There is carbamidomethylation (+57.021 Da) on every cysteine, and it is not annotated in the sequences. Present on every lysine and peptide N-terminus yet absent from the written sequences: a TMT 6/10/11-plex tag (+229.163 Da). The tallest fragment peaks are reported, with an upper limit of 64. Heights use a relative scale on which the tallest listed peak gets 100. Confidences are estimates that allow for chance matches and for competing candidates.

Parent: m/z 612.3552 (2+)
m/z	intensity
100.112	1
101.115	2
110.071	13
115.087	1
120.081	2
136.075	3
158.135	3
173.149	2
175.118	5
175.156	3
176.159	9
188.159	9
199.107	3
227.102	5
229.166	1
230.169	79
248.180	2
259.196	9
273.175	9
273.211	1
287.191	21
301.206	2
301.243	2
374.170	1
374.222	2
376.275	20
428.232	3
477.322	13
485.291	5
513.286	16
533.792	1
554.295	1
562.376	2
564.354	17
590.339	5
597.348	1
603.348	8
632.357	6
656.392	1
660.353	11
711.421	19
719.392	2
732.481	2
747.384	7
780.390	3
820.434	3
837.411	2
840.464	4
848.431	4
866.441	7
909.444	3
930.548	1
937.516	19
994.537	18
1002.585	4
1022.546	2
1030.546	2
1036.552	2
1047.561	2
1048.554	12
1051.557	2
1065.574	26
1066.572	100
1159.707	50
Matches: {"GPEFSTK": "99%"}
Theoretical neutral mass: 1222.6963 Da
Error: -0.4 ppm
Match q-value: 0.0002
Protein: Uncharacterized protein (NEMVEDRAFT_v1g223130, A8DUR0)
Location: 207-213
Precursor neutral mass: 1222.696 Da
Order not fixed by the main ion series: none
Explained peaks:
230.169 whole tag
287.191 b1
376.275 y1
937.516 y6
711.421 y4
564.354 y3
513.286 b3
477.322 y2
660.353 b4
259.196 a1
603.348 precursor-H2O^2
747.384 b5
632.357 a4
485.291 a3
848.431 b6
840.464 y5
820.434 a6
719.392 a5
120.081 F immonium
374.170 int PEF

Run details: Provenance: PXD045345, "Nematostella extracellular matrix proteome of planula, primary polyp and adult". Biological source: Nematostella vectensis. The sample: material: decellularized mesoglea (extracellular matrix). The proteins had been digested by trypsin. These spectra were measured on Q Exactive.